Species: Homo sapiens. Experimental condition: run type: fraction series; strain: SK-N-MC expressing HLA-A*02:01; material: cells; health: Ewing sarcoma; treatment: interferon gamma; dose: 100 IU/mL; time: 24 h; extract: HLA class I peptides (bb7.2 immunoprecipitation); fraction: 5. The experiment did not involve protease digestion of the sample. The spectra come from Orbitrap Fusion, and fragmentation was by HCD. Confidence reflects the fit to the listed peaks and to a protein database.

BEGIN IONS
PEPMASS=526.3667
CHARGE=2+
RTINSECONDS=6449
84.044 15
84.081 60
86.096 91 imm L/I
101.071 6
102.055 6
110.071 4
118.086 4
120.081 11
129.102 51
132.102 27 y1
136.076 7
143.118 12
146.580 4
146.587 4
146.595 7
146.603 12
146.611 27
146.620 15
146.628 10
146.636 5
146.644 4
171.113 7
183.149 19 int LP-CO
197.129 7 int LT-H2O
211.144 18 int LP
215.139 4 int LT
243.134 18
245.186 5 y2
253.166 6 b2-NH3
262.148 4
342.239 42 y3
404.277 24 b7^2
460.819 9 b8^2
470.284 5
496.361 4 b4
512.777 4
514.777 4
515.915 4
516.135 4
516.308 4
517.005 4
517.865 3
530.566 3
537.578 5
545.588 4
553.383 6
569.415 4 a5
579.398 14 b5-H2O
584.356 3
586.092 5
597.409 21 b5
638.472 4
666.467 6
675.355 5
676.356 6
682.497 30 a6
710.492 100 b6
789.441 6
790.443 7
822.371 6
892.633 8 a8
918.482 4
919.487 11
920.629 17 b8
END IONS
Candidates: {"RLLLTLPLL": 0.99}
PTMs: none
Monoisotopic mass: 1050.7165 Da
Bond coverage: 5 of 8
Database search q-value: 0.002
Taxon: Homo sapiens
Stretches of unproven order: R1-L4